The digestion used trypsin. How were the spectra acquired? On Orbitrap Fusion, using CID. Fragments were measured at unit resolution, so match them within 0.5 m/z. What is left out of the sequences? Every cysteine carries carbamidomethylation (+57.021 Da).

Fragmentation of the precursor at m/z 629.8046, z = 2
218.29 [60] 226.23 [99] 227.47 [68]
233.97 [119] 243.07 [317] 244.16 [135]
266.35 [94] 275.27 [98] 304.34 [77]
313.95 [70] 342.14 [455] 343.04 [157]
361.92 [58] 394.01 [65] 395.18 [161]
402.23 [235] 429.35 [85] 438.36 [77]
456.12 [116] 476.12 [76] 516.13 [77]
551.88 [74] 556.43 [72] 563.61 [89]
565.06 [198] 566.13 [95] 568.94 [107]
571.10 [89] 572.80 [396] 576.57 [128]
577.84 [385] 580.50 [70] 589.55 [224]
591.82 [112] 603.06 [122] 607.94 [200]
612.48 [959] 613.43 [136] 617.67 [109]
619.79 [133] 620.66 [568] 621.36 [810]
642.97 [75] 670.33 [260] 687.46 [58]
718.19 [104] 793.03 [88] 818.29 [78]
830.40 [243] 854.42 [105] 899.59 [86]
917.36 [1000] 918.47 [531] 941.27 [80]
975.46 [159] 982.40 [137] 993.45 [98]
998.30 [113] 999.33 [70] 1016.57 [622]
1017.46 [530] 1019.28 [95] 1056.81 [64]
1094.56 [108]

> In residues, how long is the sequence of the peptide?
The peptide is 11 residues long.

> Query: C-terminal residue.
It is lysine (K).

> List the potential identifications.
  NQVSCGSIEHK (firm)

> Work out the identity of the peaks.
y_8 = 917.36, y_9 = 1016.57, parent-H2O(2+) = 620.66, y_8+i = 918.47, b_3 = 342.14, y_10(2+) = 572.80, b_2 = 243.07, y_6 = 670.33, y_7 = 830.40, y_3-H2O = 395.18, b_9 = 975.46, b_10-H2O = 1094.56, b_2-NH3 = 226.23, b_5-H2O = 571.10, b_4 = 429.35